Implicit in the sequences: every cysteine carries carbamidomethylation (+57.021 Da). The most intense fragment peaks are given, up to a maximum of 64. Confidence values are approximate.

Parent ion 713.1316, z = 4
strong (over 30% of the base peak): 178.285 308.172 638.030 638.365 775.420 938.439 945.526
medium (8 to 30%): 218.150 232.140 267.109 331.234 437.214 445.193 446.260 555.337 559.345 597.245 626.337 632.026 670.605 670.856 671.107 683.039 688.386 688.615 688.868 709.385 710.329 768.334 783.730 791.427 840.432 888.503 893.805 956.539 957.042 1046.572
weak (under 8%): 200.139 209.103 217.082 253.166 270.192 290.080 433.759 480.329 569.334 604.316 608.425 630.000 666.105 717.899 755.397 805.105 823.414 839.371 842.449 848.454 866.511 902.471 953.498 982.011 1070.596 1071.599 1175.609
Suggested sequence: VAHECILDIRPLKEETGISELDIAK
How sure: 99%
Modified residues: only the fixed ones; Formula: C124H209N33O41S; Monoisotopic mass: 2848.5004 Da; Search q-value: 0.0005; From protein: Glycine dehydrogenase (decarboxylating) (gcvP, Q8XD33); Location: 811-835
Identified fragments: y2-H2O = 200.139; internal-AH = 209.103; internal-SE = 217.082; y2 = 218.150; internal-HE = 267.109; internal-IR = 270.192; internal-EC = 290.080; b3 = 308.172; y3 = 331.234; b4 = 437.214; internal-SELD = 445.193; y4 = 446.260; internal-IRPL = 480.329; y5 = 559.345; b5 = 597.245; b10^2 = 604.316; y17^3 = 638.030; y17^3 M+1 = 638.365; y23^4 = 670.605; y23^4 M+1 = 670.856; y23^4 M+2 = 671.107; y6 = 688.386; b12^2 = 709.385; b6 = 710.329; y7 = 775.420; y21^3 = 805.105; b7 = 823.414; b22^3 = 840.432; y8 = 888.503; y23^3 = 893.805; b15^2 = 902.471; b8 = 938.439; y9 = 945.526; y17^2 = 956.539; y17^2 M+1 = 957.042; y10 = 1046.572; y19^2 = 1070.596; y11 = 1175.609

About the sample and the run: The sample was sourced from Escherichia coli. The study develops and validates false-discovery-rate estimation for protein-protein interactions identified by crosslinking mass spectrometry in E. coli. In this dataset, complexes affinity-purified from E. coli K12 strains with endogenously SPA-tagged RpoB, NusG or YacL were crosslinked with the photoactivatable crosslinker sulfo-SDA. Crosslinked peptides were separated by size exclusion and acquired per fraction in duplicate injections to map the binding site of YacL on RNA polymerase. The peptides come from proteins digested with trypsin. Instrument: Orbitrap Fusion Lumos.